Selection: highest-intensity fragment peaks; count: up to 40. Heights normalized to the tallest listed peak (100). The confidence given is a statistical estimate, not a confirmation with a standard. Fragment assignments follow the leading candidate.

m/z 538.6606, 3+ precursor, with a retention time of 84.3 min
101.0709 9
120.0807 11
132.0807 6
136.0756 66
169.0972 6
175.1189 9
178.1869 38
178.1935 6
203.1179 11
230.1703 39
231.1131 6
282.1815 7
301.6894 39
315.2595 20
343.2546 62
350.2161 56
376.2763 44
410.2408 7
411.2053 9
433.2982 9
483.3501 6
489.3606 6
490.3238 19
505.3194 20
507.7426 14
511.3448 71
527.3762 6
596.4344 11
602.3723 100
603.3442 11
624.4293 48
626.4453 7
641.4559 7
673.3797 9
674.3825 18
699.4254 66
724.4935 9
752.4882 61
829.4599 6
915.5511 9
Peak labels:
101.0709 → Q immonium
136.0756 → Y immonium
169.0972 → internal-PA
230.1703 → whole tag
282.1815 → internal-PAL
301.6894 → y3^2
315.2595 → a1
343.2546 → b1
350.2161 → y4^2
376.2763 → y1
410.2408 → internal-PALQ
483.3501 → a3
505.3194 → y2
511.3448 → b3
596.4344 → a4
602.3723 → y3
624.4293 → b4
699.4254 → y4
724.4935 → a5
752.4882 → b5
915.5511 → b6
Interpretation: [TMT6plex]-IPALQYPPEK[TMT6plex], 99%
Monoisotopic mass: 1612.9594 Da; Precursor mass error: +0.3 ppm; Matched intensity: 78%; Bonds covered: 8 of 9; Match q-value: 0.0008; Protein match: Perilipin-1 (PLIN1, O60240); Position in protein: 102-111; Taxon: Homo sapiens; Residues whose order the peaks leave open: P2-A3

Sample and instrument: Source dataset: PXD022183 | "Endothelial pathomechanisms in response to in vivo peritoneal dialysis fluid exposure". organism=Homo sapiens. Enzymatic digestion was performed using trypsin. Setup: Q Exactive, HCD.